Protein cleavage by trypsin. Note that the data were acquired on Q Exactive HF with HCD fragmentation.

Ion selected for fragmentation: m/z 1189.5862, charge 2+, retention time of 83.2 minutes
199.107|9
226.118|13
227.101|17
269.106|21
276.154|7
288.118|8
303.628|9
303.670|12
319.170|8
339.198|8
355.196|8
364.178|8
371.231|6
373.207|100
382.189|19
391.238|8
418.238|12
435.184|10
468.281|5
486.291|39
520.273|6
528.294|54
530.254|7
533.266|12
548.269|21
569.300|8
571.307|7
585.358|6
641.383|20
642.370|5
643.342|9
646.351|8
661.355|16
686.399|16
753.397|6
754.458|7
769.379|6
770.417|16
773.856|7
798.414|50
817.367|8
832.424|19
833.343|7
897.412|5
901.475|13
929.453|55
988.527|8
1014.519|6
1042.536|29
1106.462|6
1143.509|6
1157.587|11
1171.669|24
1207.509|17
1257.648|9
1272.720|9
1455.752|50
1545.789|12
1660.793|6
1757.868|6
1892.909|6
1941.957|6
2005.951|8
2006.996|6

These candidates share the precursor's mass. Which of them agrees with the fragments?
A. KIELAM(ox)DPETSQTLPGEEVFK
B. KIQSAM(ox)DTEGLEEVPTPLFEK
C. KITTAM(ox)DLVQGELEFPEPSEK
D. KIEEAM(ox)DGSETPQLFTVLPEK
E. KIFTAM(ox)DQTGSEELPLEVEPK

KIEEAM(ox)DGSETPQLFTVLPEK (D).

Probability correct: 99%
Explained peaks: y2 at 276.15 | y3 at 373.21 | y4 at 486.29 | y5 at 585.36 | y6 at 686.40 | y10 at 1171.67 | y11 at 1272.72 | b3 at 371.23 | b5 at 571.31 | b10 at 1106.46 | b11 at 1207.51 | b16 2+ at 897.41 | b17 at 1892.91 | b18 at 2005.95 | y3-H2O at 355.20 | y4-H2O at 468.28 | b11-CH4SO at 1143.51 | p-CH4SO 2+ at 1157.59